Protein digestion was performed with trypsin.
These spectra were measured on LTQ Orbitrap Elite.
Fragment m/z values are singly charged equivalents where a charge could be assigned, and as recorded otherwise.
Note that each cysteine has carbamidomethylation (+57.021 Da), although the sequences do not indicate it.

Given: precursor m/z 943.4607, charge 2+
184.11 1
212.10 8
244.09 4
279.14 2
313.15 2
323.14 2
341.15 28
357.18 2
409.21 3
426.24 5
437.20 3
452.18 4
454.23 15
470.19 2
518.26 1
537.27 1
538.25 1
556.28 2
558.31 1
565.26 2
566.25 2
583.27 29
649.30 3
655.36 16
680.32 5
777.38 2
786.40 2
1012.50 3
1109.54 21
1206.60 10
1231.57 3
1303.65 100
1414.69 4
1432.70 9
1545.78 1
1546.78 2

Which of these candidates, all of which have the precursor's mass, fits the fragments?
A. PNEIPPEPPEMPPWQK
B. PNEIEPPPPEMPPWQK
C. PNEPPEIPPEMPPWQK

Result: B, PNEIEPPPPEMPPWQK. Count the b and y ions that match: 12 for A, 16 for B and 10 for C.

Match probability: 0.99
Explained peaks: 558.31 [y4]; 655.36 [y5]; 786.40 [y6]; 1012.50 [y8]; 1109.54 [y9]; 1206.60 [y10]; 1303.65 [y11]; 1432.70 [y12]; 1545.78 [y13]; 212.10 [b2]; 341.15 [b3]; 454.23 [b4]; 583.27 [b5]; 680.32 [b6]; 777.38 [b7]; 1231.57 [b11]; 1414.69 [y12-H2O]; 323.14 [b3-H2O]; 437.20 [b4-NH3]; 565.26 [b5-H2O]; 566.25 [b5-NH3]; 184.11 [a2]; 313.15 [a3]; 426.24 [a4]; 244.09 [NE internal]; 357.18 [NEI internal]; 518.26 [PPPPE internal]; 649.30 [PPPPEM internal]; 1546.78 [y13 13C]